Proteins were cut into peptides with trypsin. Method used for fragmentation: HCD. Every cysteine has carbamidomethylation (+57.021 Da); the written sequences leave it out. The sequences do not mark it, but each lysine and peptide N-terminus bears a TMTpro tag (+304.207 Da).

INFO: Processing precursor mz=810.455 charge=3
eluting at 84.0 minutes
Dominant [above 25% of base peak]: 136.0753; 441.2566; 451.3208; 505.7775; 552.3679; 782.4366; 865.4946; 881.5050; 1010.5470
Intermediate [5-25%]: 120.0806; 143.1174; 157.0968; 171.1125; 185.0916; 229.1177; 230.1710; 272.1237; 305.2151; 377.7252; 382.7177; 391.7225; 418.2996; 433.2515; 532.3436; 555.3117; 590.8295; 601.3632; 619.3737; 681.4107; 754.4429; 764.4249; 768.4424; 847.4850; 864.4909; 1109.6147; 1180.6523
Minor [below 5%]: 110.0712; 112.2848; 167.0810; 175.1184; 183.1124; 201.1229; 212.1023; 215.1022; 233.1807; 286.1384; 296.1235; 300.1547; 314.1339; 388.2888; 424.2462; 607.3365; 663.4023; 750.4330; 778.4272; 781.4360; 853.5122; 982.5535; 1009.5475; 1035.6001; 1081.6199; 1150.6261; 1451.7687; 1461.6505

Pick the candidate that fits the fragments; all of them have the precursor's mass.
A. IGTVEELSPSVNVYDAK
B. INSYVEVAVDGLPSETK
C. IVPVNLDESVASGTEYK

B, i.e. INSYVEVAVDGLPSETK. Number of matched b and y ions: 2 for A, 17 for B and 2 for C.

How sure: 99%
Ions assigned: 136.0753: immonium Y | 143.1174: int(VA-CO) | 157.0968: int(PS-CO) | 167.0810: int(PS-H2O) | 171.1125: int(VA) | 185.0916: int(PS) | 201.1229: int(VE-CO) | 215.1022: int(VD) | 229.1177: int(VE) | 272.1237: int(VDG) | 286.1384: int(AVD) | 296.1235: int(PSE-H2O) | 300.1547: int(EVA) | 305.2151: tag ion | 314.1339: int(PSE) | 418.2996: b1 | 424.2462: y5-H2O++ | 433.2515: y5++ | 451.3208: y1 | 532.3436: b2 | 552.3679: y2 | 601.3632: b3-H2O | 619.3737: b3 | 663.4023: y3-H2O | 681.4107: y3 | 750.4330: y4-H2O | 754.4429: a4 | 764.4249: b4-H2O | 768.4424: y4 | 782.4366: b4 | 847.4850: y5-H2O | 853.5122: a5 | 865.4946: y5 | 881.5050: b5 | 982.5535: a6 | 1010.5470: b6 | 1035.6001: y7 | 1081.6199: a7 | 1109.6147: b7 | 1150.6261: y8 | 1180.6523: b8 | 1451.7687: b11